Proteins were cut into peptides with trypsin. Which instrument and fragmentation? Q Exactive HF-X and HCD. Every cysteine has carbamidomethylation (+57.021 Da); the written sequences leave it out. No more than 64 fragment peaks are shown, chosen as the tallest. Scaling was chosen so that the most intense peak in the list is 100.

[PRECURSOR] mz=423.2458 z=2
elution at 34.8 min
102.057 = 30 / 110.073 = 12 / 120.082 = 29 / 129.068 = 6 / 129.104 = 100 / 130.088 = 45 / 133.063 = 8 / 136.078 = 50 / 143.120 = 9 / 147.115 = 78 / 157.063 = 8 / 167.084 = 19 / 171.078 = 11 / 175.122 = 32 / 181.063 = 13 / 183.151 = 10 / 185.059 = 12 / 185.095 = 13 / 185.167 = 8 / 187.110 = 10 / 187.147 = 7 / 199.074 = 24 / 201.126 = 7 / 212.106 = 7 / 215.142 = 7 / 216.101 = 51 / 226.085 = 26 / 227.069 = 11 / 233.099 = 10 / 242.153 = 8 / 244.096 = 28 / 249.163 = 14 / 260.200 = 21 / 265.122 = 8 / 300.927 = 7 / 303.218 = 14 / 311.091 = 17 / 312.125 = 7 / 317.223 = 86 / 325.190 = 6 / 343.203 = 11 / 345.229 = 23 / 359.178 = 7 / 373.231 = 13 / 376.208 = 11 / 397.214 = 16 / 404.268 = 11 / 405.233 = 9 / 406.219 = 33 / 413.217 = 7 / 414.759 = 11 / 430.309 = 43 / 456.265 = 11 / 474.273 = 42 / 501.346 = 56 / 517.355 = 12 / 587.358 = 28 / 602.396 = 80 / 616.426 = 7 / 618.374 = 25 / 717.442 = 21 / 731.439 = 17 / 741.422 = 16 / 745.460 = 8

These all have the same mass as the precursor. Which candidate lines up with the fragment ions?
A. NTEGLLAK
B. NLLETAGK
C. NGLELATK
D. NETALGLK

Choice D, NETALGLK. Tally of matched b and y ions: 4 for A, 2 for B, 2 for C and 8 for D.

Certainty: 99%
Labelled peaks: {"102.06": "Imm-E", "129.10": "y1-H2O", "130.09": "y1-NH3", "147.12": "y1", "216.10": "a2", "226.09": "b2-H2O", "227.07": "b2-NH3", "242.15": "internal ALG", "244.10": "b2", "260.20": "y2", "317.22": "y3", "343.20": "internal TALG", "430.31": "y4", "501.35": "y5", "602.40": "y6", "731.44": "y7"}